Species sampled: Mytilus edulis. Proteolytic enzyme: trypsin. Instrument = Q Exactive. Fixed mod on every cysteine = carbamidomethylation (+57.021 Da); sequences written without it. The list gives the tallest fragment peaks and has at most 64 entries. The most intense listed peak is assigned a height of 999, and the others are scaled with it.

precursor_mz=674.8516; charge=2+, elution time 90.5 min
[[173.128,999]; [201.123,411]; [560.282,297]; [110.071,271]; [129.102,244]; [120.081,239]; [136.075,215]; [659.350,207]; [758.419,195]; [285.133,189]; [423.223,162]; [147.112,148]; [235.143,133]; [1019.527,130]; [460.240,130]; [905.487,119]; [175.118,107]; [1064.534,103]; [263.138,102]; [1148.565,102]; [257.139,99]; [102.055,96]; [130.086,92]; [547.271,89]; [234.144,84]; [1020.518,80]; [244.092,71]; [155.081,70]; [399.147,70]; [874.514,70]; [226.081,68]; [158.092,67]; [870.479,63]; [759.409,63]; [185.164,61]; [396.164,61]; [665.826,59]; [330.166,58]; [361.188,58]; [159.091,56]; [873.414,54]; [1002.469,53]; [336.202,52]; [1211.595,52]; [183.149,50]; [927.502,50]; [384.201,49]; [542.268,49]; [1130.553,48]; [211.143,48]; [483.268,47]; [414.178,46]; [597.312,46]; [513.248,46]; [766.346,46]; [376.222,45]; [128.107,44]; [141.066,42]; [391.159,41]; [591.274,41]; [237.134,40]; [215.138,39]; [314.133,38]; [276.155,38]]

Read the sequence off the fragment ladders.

A neutral mass of 1347.689 Da follows from the precursor at m/z 674.8516 with charge 2+.

y series, reading in from the C-terminus, initial value water plus a proton (19.018):
y1 147.112: +128.094 = K
y2 276.155: +129.043 = E
y3 423.223: +147.068 = F
y4 560.282: +137.059 = H
y5 659.350: +99.068 = V
y6 758.419: +99.069 = V
y7 905.487: +147.068 = F
y8 1019.527: +114.040 = N
y9 1148.565: +129.038 = E
Whole peptide (MH+) minus the last y ion: 200.13 = a gap that could be L/I + S, or T + V

b ions: N-terminus first, starting mass one proton (1.007):
b2 201.123: +200.116 = a gap that could be L/I + S, or T + V
b3 330.166: +129.043 = E
b5 591.274: +261.108 = a gap that could be F + N

Partial sequence: (200.116 Da)ENFVVHFEK.

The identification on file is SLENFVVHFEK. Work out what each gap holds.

SL weighs 200.116, for the gap of 200.116.
The whole peptide comes to 1347.682 Da, against 1347.689 measured.

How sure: high
Matched peaks: immonium E (102.055) | immonium H (110.071) | immonium F (120.081) | y1-H2O (129.102) | y1-NH3 (130.086) | y1 (147.112) | a2 (173.128) | b2 (201.123) | EN-H2O internal (226.081) | VH internal (237.134) | EN internal (244.092) | HF-CO internal (257.139) | y2 (276.155) | HF internal (285.133) | b3 (330.166) | VVH internal (336.202) | NFV internal (361.188) | VHF internal (384.201) | ENF internal (391.159) | HFE-H2O internal (396.164) | HFE internal (414.178) | y3 (423.223) | FVVH internal (483.268) | VHFE internal (513.248) | y4-H2O (542.268) | y4 (560.282) | b5 (591.274) | y5 (659.350) | y6 (758.419) | y7 (905.487) | y8 (1019.527) | y9-H2O (1130.553) | y9 (1148.565)